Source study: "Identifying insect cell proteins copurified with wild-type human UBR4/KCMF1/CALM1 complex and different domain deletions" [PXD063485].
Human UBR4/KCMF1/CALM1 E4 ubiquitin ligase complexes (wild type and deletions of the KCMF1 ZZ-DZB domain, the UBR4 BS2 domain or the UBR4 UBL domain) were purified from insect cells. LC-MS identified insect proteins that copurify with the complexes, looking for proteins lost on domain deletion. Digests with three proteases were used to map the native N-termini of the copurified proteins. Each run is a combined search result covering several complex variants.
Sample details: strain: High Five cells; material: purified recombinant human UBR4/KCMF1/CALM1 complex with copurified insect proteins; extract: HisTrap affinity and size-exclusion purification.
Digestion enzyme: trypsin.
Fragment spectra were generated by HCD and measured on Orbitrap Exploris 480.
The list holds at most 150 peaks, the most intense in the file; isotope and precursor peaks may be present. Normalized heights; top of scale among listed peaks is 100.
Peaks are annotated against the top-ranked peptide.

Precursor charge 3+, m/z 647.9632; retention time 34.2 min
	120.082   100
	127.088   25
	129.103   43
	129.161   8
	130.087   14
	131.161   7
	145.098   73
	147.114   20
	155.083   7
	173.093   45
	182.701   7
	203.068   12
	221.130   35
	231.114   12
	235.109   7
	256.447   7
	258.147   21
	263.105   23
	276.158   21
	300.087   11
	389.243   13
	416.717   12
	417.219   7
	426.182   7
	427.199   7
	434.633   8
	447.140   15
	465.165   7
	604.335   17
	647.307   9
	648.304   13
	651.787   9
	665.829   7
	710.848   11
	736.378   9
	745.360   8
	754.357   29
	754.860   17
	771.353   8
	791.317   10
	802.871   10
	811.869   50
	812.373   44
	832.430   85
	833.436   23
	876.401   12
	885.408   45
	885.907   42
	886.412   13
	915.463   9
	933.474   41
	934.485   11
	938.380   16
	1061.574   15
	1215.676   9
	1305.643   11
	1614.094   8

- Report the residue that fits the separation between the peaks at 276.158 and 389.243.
  A difference of 113.085 is observed; it matches leucine or isoleucine (L/I), residue mass 113.084.

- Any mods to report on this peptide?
  None.

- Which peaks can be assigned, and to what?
  147.114 y1, 276.158 y2, 389.243 y3, 604.335 y5, 832.430 y7, 416.717 y7++, 933.474 y8, 1061.574 y9, 1305.643 y11, 710.848 y12++, 754.357 y13++, 811.869 y14++, 885.408 y15++, 173.093 b2, 129.103 y1-H2O, 130.087 y1-NH3, 258.147 y2-H2O, 915.463 y8-H2O, 802.871 y14-H2O++, 876.401 y15-H2O++, 155.083 b2-H2O, 145.098 a2, 203.068 internal DS, 235.109 internal FD-CO, 263.105 internal FD, 447.140 internal DSDE, 465.165 internal FDSD, 120.082 imm(F), 417.219 y7++ M+1, 754.860 y13++ M+1, 812.373 y14++ M+1, 833.436 y7 M+1, 885.907 y15++ M+1, 886.412 y15++ M+2, 934.485 y8 M+1

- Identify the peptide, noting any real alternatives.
  ATFDSDEDKTPMNTLEK
Match confidence: 99%
Could also be: none

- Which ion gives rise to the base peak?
  m/z 120.082 is imm(F): the immonium ion of phenylalanine.

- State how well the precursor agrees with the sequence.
  The mass error is +0.2 ppm, as the calculated m/z is 647.9631.

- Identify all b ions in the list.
  b2.